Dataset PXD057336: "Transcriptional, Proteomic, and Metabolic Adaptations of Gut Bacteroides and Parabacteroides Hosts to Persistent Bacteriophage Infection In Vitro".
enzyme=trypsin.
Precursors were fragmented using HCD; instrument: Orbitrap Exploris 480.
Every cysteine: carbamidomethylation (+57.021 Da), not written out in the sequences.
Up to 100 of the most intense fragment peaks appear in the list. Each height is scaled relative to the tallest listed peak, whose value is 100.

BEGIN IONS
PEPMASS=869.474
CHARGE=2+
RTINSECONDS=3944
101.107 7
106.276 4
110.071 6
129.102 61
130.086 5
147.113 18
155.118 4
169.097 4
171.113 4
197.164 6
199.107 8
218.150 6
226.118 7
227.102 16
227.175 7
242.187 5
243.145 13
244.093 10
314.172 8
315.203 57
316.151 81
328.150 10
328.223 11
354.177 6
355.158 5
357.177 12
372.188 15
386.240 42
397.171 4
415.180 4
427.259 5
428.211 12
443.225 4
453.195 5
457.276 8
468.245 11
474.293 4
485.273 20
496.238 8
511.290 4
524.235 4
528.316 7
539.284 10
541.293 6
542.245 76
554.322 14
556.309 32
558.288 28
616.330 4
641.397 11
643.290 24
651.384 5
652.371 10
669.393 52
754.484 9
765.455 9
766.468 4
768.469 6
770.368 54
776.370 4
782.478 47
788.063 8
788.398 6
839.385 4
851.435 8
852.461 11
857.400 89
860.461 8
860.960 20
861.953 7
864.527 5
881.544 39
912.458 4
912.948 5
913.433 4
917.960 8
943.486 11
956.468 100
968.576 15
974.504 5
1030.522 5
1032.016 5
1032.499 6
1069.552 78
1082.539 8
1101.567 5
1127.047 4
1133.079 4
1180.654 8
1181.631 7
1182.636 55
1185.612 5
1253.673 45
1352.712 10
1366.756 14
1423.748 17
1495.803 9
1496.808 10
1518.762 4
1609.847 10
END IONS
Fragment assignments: {"a1": 101.107, "y1-H2O": 129.102, "y1-NH3": 130.086, "y1": 147.113, "AP internal": 169.097, "y2": 218.150, "b2-NH3": 226.118, "LI internal": 227.175, "b2": 243.145, "NE internal": 244.093, "ELA internal": 314.172, "y3": 315.203, "b3-H2O": 354.177, "b3-NH3": 355.158, "NEL internal": 357.177, "b3": 372.188, "y4": 386.240, "NELA internal": 428.211, "a4": 457.276, "b4-NH3": 468.245, "b4": 485.273, "a5": 528.316, "b5-NH3": 539.284, "b5": 556.309, "y6": 558.288, "a6": 641.397, "b6-H2O": 651.384, "b6-NH3": 652.371, "b6": 669.393, "a7": 754.484, "b7-NH3": 765.455, "y8": 770.368, "b7": 782.478, "y9-H2O": 839.385, "y9": 857.400, "prec-H2O^2+": 860.461, "prec-NH3^2+": 860.960, "b8-NH3": 864.527, "b8": 881.544, "y10": 956.468, "b9": 968.576, "y11": 1069.552, "b11": 1180.654, "y12": 1182.636, "y13": 1253.673, "b13": 1352.712, "y14": 1366.756, "b14": 1423.748, "y15": 1495.803, "y15 13C": 1496.808, "y16": 1609.847}
First choice: KNELALIVSPDGDAPAK 99%
PTMs: none
Chemical formula: C76H128N20O26
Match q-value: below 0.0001
Neutral mass: 1736.933 Da